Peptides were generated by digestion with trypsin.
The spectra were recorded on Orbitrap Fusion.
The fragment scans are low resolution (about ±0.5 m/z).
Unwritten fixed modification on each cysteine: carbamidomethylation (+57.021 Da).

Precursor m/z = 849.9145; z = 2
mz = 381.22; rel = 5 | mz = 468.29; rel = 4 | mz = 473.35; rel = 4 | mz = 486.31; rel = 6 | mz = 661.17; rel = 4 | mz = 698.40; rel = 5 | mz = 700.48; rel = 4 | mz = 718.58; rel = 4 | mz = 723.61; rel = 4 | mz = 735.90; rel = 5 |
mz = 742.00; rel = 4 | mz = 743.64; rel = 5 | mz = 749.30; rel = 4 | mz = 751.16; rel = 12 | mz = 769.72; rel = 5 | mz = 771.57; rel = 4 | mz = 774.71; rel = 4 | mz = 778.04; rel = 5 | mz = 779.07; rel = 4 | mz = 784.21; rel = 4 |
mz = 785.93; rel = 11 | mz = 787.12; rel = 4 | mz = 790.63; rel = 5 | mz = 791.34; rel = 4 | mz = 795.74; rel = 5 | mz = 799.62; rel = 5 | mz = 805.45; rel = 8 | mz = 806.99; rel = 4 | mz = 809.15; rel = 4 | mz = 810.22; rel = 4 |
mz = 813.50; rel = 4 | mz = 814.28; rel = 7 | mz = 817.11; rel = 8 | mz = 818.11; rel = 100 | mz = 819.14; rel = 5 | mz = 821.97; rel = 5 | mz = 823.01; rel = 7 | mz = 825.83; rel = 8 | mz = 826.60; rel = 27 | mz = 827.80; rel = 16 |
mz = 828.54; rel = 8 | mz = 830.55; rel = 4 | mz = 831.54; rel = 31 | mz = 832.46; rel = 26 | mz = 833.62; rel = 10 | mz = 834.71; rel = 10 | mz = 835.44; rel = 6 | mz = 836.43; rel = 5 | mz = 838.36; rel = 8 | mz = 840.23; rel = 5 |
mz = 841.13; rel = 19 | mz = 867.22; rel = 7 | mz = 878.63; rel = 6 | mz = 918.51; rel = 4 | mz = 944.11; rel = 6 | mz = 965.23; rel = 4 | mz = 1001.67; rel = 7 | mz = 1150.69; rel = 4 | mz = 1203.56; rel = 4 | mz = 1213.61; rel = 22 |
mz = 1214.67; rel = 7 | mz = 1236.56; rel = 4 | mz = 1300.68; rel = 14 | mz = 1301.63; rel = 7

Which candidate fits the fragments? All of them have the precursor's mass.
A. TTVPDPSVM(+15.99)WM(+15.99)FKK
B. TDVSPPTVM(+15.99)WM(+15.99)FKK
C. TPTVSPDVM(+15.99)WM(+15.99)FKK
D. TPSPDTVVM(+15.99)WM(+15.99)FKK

C fits best. Count of matched b and y ions: 6 for A, 5 for B, 9 for C and 5 for D.

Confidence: very high
Peaks accounted for: b4-H2O = 381.22, b5-H2O = 468.29, b5 = 486.31, b7 = 698.40, y11 2+ = 700.48, y12 2+ = 751.16, parent-H2O 2+ = 841.13, y7 = 1001.67, y9 = 1213.61, y9 iso1 = 1214.67, y10 = 1300.68, y10 iso1 = 1301.63